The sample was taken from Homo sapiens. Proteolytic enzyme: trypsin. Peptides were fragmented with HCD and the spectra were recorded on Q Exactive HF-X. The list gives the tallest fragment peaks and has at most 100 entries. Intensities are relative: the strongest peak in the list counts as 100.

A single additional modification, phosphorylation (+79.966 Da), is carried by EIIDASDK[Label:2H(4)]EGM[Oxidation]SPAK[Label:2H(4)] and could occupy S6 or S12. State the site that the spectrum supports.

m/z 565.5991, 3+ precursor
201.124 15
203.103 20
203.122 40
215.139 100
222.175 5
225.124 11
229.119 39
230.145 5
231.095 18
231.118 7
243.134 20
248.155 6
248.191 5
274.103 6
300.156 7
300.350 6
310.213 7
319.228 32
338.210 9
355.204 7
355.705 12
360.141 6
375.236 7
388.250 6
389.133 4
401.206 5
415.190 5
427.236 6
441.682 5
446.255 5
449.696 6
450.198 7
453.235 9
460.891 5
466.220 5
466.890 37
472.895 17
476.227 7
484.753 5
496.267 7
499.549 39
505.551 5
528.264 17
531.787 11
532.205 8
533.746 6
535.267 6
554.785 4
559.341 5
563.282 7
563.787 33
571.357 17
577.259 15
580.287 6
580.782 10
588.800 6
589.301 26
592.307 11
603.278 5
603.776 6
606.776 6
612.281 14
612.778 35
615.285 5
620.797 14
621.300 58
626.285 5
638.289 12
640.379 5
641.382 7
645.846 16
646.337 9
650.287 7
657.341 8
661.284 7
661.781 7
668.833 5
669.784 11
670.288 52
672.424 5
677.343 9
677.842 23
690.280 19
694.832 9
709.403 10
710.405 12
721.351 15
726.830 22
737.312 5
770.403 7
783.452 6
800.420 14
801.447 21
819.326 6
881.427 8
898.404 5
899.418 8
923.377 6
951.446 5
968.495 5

Ion evidence (y8 2+ at 476.227, y6 at 690.280 and y7 at 819.326) fits S12, not S6. Modified at S12: EIIDASDK[Label:2H(4)]EGM[Oxidation]S[Phospho]PAK[Label:2H(4)].

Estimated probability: 99%
Fragment matches:
- 222.175: y2 +AK[Label:2H(4)]
- 319.228: y3 +P
- 690.280: y6 +GM[Oxidation]S[Phospho]
- 819.326: y7 +E
- 951.446: y8 +K[Label:2H(4)]
- 476.227: y8 2+
- 577.259: y10 2+ +SD
- 612.778: y11 2+ +A
- 670.288: y12 2+ +D
- 726.830: y13 2+ +I
- 243.134: b2 +EI
- 737.312: b13 2+
- 388.250: y4-H3PO4
- 592.307: y6-H3PO4
- 626.285: y6-CH4SO
- 721.351: y7-H3PO4
- 427.236: y8-H3PO4 2+
- 968.495: y9-H3PO4
- 484.753: y9-H3PO4 2+
- 528.264: y10-H3PO4 2+
- 563.787: y11-H3PO4 2+
- 603.776: y11-H2O 2+
- 621.300: y12-H3PO4 2+
- 638.289: y12-CH4SO 2+
- 661.284: y12-H2O 2+
- 661.781: y12-NH3 2+
- 677.842: y13-H3PO4 2+
- 694.832: y13-CH4SO 2+
- 225.124: b2-H2O
- 338.210: b3-H2O
- 453.235: b4-H2O
- 215.139: a2
- 201.124: ID-CO internal
- 229.119: ID internal
- 248.155: DK[Label:2H(4)] internal
- 274.103: DAS internal
- 300.156: IDA internal
- 389.133: DASD internal